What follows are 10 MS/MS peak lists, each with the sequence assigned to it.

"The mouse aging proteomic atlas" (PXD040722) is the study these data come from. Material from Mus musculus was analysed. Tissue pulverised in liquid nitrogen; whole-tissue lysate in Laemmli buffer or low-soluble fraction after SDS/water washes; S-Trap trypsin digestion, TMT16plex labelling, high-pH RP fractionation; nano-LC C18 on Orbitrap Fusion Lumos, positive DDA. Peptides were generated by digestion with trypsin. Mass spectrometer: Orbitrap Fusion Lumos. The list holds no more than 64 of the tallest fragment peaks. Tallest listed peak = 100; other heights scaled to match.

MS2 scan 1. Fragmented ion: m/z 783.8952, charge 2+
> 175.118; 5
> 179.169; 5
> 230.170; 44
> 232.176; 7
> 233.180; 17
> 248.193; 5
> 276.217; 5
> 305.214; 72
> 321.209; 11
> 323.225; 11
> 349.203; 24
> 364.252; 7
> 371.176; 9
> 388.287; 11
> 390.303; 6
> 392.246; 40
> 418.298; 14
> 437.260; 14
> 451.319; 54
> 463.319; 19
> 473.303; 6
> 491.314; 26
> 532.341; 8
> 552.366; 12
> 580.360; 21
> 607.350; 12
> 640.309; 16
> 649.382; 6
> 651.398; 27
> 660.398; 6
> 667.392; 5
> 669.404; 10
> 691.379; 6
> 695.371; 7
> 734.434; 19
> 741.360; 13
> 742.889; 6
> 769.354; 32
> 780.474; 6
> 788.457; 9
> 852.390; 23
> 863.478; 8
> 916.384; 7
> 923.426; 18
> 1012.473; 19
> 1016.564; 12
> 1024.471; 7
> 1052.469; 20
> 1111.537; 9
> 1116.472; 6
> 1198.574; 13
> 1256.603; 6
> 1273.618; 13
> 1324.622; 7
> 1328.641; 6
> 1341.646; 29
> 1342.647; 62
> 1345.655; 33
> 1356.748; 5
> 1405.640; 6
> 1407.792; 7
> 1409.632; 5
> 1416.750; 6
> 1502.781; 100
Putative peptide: [+304.2071]-SVC[+45.9877]EM[+15.9949]AEK[+304.2071] (prob. 0.90)
Species: Mus musculus
Peak labels: y1 +K[+304.2071] 451.319; y2 +E 580.360; y3 +A 651.398; b1 +[+304.2071]-S 392.246; b2 +V 491.314; b3 +C[+45.9877] 640.309; b4 +E 769.354; b5 +M[+15.9949] 916.384; b7 +AE 1116.472; y4-CH4SO 734.434; y5-CH4SO 863.478; y6-CH4SO 1012.473; y7-CH4SO 1111.537; b2-H2O 473.303; b5-CH4SO 852.390; b6-CH4SO 923.426; b7-CH4SO 1052.469; a1 364.252; a2 463.319; a4 741.360; whole tag 305.214

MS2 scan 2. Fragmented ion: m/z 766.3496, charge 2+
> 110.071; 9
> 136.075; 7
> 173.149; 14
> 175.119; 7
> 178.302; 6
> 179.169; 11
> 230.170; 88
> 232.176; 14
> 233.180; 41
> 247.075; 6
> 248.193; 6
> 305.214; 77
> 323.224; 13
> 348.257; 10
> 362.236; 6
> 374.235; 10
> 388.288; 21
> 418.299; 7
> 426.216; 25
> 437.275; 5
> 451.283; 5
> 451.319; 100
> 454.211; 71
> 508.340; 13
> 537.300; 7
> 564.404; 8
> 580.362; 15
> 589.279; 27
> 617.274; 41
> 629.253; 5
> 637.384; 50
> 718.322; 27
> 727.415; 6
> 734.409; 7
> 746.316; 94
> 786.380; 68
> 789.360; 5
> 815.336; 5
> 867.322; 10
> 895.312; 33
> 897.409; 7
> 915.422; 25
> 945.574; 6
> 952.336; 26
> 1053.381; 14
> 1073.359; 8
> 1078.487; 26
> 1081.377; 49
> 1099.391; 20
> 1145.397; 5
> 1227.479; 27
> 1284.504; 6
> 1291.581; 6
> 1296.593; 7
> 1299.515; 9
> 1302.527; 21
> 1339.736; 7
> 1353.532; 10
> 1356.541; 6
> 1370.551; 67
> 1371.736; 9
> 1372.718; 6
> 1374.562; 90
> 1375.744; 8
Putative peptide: [+304.2071]-C[+45.9877]YEC[+45.9877]GEK[+304.2071] (prob. 0.90)
Species: Mus musculus
Peak labels: y1 +K[+304.2071] 451.319; y2 +E 580.362; y3 +G 637.384; y4 +C[+45.9877] 786.380; y5 +E 915.422; y6 +Y 1078.487; b1 +[+304.2071]-C[+45.9877] 454.211; b2 +Y 617.274; b3 +E 746.316; b4 +C[+45.9877] 895.312; b5 +G 952.336; b6 +E 1081.377; y5-H2O 897.409; a1 426.216; a2 589.279; a3 718.322; a4 867.322; a6 1053.381; imm. Y 136.075; whole tag 305.214

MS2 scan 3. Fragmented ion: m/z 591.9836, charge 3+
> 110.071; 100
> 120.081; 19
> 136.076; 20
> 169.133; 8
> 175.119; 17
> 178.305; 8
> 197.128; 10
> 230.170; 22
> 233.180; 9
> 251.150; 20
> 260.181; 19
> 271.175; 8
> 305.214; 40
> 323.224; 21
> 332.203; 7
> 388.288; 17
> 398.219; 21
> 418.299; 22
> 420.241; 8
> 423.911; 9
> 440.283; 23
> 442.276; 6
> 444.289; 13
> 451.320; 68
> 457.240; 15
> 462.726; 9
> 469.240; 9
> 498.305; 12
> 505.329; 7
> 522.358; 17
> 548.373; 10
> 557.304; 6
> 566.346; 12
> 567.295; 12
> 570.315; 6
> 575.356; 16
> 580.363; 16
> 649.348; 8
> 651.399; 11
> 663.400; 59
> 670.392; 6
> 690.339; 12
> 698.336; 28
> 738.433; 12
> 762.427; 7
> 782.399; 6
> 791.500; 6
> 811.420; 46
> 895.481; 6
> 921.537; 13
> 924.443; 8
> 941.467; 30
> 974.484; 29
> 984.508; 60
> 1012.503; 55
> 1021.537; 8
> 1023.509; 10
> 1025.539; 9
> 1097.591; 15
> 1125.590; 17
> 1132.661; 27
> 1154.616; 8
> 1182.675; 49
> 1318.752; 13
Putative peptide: [+304.2071]-LC[+45.9877]MLYHPDK[+304.2071] (prob. 0.90)
Species: Mus musculus
Peak labels: y1 +K[+304.2071] 451.320; y2 +D 566.346; y3 +P 663.400; y3++ 332.203; b1 +[+304.2071]-L 418.299; b2 +C[+45.9877] 567.295; b3 +M 698.336; b4 +L 811.420; b5 +Y 974.484; imm. H 110.071; imm. Y 136.076; whole tag 305.214

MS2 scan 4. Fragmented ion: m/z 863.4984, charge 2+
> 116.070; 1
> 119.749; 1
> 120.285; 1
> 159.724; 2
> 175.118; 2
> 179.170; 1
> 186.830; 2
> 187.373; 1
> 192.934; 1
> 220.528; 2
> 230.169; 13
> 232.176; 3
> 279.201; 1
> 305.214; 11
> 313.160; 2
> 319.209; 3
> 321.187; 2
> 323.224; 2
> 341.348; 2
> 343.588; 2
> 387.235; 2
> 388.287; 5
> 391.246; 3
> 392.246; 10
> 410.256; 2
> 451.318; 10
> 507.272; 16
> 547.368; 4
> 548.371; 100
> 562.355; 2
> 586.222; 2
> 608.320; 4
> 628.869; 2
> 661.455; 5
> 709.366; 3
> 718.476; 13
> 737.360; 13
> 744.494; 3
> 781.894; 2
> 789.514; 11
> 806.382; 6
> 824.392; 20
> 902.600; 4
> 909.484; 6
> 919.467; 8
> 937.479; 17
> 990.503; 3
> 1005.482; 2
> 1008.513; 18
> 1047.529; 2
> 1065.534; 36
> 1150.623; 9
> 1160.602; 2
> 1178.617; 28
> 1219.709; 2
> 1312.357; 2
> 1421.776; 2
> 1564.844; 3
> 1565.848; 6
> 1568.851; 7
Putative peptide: (tmtpro)-SDTESLAGLPK(tmtpro) (prob. 0.99)
Chemical formula: C63[13C]14H130N14[15N]4O25 | Theoretical neutral mass: 1724.9806 Da | Bond coverage: 10 of 10 | Species: Mus musculus
Peak labels: y1 +K(tmtpro) 451.318; y2 +P 548.371; y3 +L 661.455; y4 +G 718.476; y5 +A 789.514; y6 +L 902.600; y9 +TES 1219.709; b1 +(tmtpro)-S 392.246; b2 +D 507.272; b3 +T 608.320; b4 +E 737.360; b5 +S 824.392; b6 +L 937.479; b7 +A 1008.513; b8 +G 1065.534; b9 +L 1178.617; b5-H2O 806.382; b6-H2O 919.467; b7-H2O 990.503; b8-H2O 1047.529; b9-H2O 1160.602; a4 709.366; a6 909.484; a9 1150.623; whole tag 305.214

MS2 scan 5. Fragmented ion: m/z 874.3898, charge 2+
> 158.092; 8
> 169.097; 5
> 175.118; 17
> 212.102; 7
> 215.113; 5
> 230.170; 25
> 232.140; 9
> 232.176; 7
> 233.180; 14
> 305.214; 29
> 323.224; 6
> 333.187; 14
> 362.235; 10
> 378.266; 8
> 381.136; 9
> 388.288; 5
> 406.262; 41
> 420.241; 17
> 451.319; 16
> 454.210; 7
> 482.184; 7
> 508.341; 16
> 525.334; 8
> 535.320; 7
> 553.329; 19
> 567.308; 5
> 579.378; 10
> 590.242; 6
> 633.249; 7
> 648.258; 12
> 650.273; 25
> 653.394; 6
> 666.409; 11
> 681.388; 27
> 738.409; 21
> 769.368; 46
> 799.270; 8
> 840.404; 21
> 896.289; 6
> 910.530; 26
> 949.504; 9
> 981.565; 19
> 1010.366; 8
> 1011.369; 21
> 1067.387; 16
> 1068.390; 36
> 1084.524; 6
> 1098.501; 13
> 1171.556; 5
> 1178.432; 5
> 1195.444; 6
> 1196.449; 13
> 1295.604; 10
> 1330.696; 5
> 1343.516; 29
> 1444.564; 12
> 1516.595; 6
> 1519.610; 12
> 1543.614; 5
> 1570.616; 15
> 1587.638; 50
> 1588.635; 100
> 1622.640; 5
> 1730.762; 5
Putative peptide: [+304.2071]-TFQGPNC[+45.9877]PATC[+45.9877]GR (prob. 0.90)
Species: Mus musculus
Peak labels: y1 +R 175.118; y2 +G 232.140; y3 +C[+45.9877] 381.136; y4 +T 482.184; y6 +PA 650.273; y7 +C[+45.9877] 799.270; y9 +PN 1010.366; y10 +G 1067.387; y11 +Q 1195.444; b1 +[+304.2071]-T 406.262; b2 +F 553.329; b3 +Q 681.388; b4 +G 738.409; b6 +PN 949.504; b7 +C[+45.9877] 1098.501; y1-NH3 158.092; y2-NH3 215.113; y6-NH3 633.249; y8-NH3 896.289; b2-H2O 535.320; a1 378.266; a2 525.334; a3 653.394; whole tag 305.214

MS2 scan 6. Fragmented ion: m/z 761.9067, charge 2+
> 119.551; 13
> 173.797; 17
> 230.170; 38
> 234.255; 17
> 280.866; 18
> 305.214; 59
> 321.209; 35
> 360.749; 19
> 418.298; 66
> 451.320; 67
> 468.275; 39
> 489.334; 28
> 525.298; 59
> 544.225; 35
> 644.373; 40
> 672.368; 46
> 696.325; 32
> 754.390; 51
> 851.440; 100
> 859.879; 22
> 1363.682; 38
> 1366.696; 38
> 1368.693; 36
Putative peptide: [+304.2071]-YGFPPGC[+45.9877]K[+304.2071] (prob. 0.90)
Species: Mus musculus
Peak labels: y1 +K[+304.2071] 451.320; y4 +PGC[+45.9877] 754.390; y5 +P 851.440; b1 +[+304.2071]-Y 468.275; b2 +G 525.298; b3 +F 672.368; a3 644.373; whole tag 305.214

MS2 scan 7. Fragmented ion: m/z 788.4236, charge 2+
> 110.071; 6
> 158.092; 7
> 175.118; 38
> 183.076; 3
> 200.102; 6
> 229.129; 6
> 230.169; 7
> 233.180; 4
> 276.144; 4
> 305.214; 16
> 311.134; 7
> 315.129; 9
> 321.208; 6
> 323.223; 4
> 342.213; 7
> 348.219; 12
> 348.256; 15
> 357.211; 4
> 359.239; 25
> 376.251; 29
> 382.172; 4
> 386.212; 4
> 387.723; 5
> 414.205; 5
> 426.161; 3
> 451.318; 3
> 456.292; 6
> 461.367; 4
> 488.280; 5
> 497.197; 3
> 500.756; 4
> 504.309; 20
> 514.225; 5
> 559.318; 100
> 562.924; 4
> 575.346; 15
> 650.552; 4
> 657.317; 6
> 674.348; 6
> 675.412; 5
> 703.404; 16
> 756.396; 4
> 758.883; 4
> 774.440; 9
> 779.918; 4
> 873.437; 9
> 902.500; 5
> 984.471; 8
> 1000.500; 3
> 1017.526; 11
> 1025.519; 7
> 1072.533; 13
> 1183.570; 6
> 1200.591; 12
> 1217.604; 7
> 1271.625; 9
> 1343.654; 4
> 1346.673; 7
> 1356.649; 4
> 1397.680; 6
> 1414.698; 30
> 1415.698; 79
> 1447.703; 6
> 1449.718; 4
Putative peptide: (tmtpro)-AQAQAQDAELAR (prob. 0.99)
Chemical formula: C59[13C]7H111N19[15N]2O23 | Theoretical neutral mass: 1574.8337 Da | Bond coverage: 10 of 11 | Species: Mus musculus
Peak labels: y1 +R 175.118; y3 +LA 359.239; y4 +E 488.280; y5 +A 559.318; y6 +D 674.348; y8 +AQ 873.437; y10 +AQ 1072.533; y11 +Q 1200.591; b1 +(tmtpro)-A 376.251; b2 +Q 504.309; b3 +A 575.346; b4 +Q 703.404; b5 +A 774.440; b6 +Q 902.500; b7 +D 1017.526; b9 +AE 1217.604; y1-NH3 158.092; y2-NH3 229.129; y3-NH3 342.213; y6-NH3 657.317; y9-NH3 984.471; y11-NH3 1183.570; b7-NH3 1000.500; a1 348.256; a4 675.412; internal-QA 200.102; internal-AQD 315.129; whole tag 305.214

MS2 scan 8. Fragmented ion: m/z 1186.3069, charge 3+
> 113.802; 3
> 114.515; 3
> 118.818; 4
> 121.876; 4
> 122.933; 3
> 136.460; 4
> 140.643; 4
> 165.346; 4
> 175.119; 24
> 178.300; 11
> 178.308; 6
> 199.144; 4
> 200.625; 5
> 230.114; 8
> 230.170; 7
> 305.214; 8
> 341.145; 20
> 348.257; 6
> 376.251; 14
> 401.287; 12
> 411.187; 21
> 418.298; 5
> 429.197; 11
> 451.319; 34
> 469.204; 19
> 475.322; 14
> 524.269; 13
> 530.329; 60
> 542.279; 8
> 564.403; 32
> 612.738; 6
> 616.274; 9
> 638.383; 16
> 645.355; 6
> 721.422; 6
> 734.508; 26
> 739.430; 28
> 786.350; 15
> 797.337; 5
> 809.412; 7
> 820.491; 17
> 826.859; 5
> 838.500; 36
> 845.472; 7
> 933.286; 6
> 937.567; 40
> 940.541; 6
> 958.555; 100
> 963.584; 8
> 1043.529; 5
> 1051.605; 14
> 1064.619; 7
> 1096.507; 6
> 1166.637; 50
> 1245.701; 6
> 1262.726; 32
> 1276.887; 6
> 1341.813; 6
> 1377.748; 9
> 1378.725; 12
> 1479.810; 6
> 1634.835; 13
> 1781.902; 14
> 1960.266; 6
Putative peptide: (tmtpro)-AVYTVVNDPDQQFVVVTDPTTNDGILK(tmtpro) (prob. 0.99)
Chemical formula: C147[13C]14H256N34[15N]4O51 | Theoretical neutral mass: 3555.8958 Da | Bond coverage: 18 of 26 | Species: Mus musculus
Peak labels: y1 +K(tmtpro) 451.319; y2 +L 564.403; y4 +GI 734.508; y6 +ND 963.584; y7 +T 1064.619; y9 +PT 1262.726; y10 +D 1377.748; b1 +(tmtpro)-A 376.251; b2 +V 475.322; b3 +Y 638.383; b4 +T 739.430; b5 +V 838.500; b6 +V 937.567; b7 +N 1051.605; b8 +D 1166.637; b10 +PD 1378.725; b12 +QQ 1634.835; b13 +F 1781.902; b4-H2O 721.422; b5-H2O 820.491; a1 348.257; internal-VV 199.144; internal-PDQ 341.145; internal-PDQQ 469.204; internal-PDQQF 616.274; whole tag 305.214

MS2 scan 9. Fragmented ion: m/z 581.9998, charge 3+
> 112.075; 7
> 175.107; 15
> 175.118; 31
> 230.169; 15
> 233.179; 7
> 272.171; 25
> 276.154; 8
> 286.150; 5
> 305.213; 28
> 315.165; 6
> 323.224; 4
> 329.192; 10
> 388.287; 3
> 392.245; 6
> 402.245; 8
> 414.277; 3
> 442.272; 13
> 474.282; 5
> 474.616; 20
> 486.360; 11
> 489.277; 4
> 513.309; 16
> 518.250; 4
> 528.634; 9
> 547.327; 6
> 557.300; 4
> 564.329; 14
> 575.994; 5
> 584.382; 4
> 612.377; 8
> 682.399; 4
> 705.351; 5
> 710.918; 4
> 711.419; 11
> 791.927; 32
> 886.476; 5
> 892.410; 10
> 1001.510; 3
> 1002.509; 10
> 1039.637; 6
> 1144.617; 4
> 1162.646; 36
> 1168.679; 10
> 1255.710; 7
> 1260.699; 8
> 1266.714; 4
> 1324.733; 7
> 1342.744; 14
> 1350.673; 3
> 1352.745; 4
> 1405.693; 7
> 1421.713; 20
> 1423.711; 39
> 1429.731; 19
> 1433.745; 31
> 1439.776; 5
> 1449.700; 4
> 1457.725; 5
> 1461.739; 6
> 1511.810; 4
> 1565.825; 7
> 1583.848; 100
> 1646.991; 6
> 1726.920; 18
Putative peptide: (tmtpro)-SSQK(tmtpro)ESSVQR (prob. 0.90)
Chemical formula: C60[13C]14H128N18[15N]4O25 | Theoretical neutral mass: 1742.9772 Da | Bond coverage: 6 of 9 | Species: Mus musculus
Peak labels: y1 +R 175.118; y3 +VQ 402.245; y4 +S 489.277; y6 +ES 705.351; y9 +SQK(tmtpro) 1352.745; b1 +(tmtpro)-S 392.245; b4 +SQK(tmtpro) 1039.637; b5 +E 1168.679; b6 +S 1255.710; b7 +S 1342.744; y2-NH3 286.150; b7-H2O 1324.733; precursor-H2O+++ 575.994; whole tag 305.213

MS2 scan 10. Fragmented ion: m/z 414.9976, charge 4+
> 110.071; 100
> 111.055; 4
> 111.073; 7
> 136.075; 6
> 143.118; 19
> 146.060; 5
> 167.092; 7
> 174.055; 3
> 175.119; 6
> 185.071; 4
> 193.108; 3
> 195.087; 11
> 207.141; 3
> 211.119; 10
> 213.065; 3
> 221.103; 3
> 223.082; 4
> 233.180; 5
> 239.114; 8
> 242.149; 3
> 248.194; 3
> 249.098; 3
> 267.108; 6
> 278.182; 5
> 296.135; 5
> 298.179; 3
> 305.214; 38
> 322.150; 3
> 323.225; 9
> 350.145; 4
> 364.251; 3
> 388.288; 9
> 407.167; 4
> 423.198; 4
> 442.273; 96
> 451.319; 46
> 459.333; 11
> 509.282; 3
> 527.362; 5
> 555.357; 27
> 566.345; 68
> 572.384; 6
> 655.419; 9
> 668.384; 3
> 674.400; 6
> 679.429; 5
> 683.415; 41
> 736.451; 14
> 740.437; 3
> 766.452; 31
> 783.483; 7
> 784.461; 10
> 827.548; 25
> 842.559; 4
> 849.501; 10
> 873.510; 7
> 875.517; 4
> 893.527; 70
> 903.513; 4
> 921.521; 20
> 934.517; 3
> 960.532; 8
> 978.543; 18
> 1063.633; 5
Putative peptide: (tmtpro)-HLQTHGIDK(tmtpro) (prob. 0.99)
Chemical formula: C61[13C]14H123N17[15N]4O20 | Theoretical neutral mass: 1655.9604 Da | Bond coverage: 8 of 8 | Species: Mus musculus
Peak labels: y1 +K(tmtpro) 451.319; y2 +D 566.345; y3 +I 679.429; y4 +G 736.451; y5 +H 873.510; b1 +(tmtpro)-H 442.273; b2 +L 555.357; b2++ 278.182; b3 +Q 683.415; b4 +T 784.461; b5 +H 921.521; b6 +G 978.543; b4-H2O 766.452; b5-H2O 903.513; b6-H2O 960.532; a2 527.362; a3 655.419; a5 893.527; internal-HG-CO 167.092; internal-HG 195.087; internal-TH-CO 211.119; internal-TH-H2O 221.103; internal-TH 239.114; internal-LQ 242.149; internal-THG 296.135; internal-HGID 423.198; imm. H 110.071; whole tag 305.214; imm. H M+1 111.073